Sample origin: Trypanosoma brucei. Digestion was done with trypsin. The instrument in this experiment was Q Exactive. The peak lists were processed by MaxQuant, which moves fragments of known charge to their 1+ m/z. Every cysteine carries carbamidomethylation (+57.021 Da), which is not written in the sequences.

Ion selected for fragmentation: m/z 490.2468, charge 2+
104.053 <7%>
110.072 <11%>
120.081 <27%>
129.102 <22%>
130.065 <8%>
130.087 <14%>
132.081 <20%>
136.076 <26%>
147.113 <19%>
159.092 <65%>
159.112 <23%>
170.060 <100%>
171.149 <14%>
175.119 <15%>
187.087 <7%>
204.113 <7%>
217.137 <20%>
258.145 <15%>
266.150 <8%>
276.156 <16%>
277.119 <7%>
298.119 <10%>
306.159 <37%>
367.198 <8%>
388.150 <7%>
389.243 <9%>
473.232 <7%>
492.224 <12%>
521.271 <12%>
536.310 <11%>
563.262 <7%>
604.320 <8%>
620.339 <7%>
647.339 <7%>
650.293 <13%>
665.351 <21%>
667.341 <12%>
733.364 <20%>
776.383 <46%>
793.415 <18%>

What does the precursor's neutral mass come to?
(m/z − 1.00728) × 2 = 978.479 Da.

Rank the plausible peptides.
WQEFIEK
Confidence: 0.99

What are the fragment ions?
147.113 = y1; 276.156 = y2; 389.243 = y3; 536.310 = y4; 665.351 = y5; 793.415 = y6; 129.102 = y1-H2O; 130.087 = y1-NH3; 258.145 = y2-H2O; 647.339 = y5-H2O; 776.383 = y6-NH3; 298.119 = b2-NH3; 120.081 = Imm-F; 159.092 = Imm-W